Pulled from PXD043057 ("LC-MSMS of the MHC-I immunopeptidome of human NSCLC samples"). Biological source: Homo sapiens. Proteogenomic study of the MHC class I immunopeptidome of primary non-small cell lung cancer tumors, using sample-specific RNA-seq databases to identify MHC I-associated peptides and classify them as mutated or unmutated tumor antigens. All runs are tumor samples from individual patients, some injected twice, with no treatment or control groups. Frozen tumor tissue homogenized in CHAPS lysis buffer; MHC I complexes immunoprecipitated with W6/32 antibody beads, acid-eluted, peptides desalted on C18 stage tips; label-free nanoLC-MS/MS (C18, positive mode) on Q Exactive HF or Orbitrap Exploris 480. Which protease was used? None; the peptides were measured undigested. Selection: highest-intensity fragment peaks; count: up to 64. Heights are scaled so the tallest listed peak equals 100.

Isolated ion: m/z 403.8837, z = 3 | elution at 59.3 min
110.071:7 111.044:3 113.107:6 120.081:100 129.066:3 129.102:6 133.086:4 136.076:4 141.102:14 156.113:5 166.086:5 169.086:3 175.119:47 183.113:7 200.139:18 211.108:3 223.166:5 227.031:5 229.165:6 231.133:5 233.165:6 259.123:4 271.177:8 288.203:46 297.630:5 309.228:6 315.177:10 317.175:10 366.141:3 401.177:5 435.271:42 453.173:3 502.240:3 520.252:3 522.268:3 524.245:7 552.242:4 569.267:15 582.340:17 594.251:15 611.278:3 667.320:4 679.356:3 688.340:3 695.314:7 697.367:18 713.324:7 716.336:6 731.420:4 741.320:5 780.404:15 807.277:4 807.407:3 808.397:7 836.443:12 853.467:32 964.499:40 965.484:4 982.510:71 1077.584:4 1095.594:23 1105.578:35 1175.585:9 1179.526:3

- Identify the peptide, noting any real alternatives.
  NLERDFFLR
Confidence in the match: 0.99
Could also be: none

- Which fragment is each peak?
  Imm-F 120.081 | y1 175.119 | a2 200.139 | b2-NH3 211.108 | y2-NH3 271.177 | y2 288.203 | int ERD 401.177 | y3 435.271 | y4 582.340 | b5-NH3 611.278 | y5-H2O 679.356 | y5 697.367 | y6-NH3 836.443 | y6 853.467 | y7-H2O 964.499 | y7-NH3 965.484 | y7 982.510 | y8-H2O 1077.584 | y8 1095.594

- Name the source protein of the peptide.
  La-related protein 1B (LARP1B, Q659C4), residues 231 to 239 (shared; other genes: 1).

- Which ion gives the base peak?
  m/z 120.081 = Imm-F; the immonium ion of phenylalanine.

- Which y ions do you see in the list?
  y1, y2, y3, y4, y5, y6, y7 and y8.

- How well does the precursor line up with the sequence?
  The calculated m/z equals 403.8840; accordingly, the error equals -0.8 ppm.